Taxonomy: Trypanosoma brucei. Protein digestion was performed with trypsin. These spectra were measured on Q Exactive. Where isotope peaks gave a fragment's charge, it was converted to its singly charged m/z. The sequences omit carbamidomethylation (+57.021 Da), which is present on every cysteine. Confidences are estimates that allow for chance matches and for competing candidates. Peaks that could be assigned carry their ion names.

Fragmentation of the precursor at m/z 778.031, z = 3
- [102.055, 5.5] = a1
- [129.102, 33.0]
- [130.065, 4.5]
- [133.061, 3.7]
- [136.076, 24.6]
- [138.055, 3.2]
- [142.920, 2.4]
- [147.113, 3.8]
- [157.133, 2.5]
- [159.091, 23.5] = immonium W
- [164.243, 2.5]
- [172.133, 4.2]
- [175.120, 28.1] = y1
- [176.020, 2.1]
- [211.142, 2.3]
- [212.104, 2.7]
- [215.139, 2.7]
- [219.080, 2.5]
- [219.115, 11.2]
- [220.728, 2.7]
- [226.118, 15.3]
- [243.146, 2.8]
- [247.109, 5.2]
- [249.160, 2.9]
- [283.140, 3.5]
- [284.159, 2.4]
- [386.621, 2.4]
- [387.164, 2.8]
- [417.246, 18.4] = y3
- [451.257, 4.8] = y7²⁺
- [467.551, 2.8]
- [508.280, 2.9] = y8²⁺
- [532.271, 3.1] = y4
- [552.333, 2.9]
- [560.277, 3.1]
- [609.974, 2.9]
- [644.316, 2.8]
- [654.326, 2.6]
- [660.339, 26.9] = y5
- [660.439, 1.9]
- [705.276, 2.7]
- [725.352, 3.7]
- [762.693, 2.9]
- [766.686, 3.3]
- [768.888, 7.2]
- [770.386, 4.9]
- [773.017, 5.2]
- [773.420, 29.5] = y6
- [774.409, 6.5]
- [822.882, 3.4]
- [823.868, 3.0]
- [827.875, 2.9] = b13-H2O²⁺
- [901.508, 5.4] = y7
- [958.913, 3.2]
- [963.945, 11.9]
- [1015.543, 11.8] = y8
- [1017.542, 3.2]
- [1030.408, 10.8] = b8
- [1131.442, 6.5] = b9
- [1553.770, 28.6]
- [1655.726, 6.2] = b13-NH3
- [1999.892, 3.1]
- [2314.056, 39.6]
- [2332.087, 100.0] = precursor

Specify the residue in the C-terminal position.
R, that is, arginine.

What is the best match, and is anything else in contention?
#1 ENEDRQEETWNKIQDLER (prob. 99%)

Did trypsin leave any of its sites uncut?
The enzyme failed to cut after R5 and K12, giving a count of 2.

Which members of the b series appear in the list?
b8 and b9.

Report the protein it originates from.
73 kDa paraflagellar rod protein (PFRC, Q26789), residues 314 to 331.

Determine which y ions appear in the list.
y1, y3, y4, y5, y6, y7 and y8.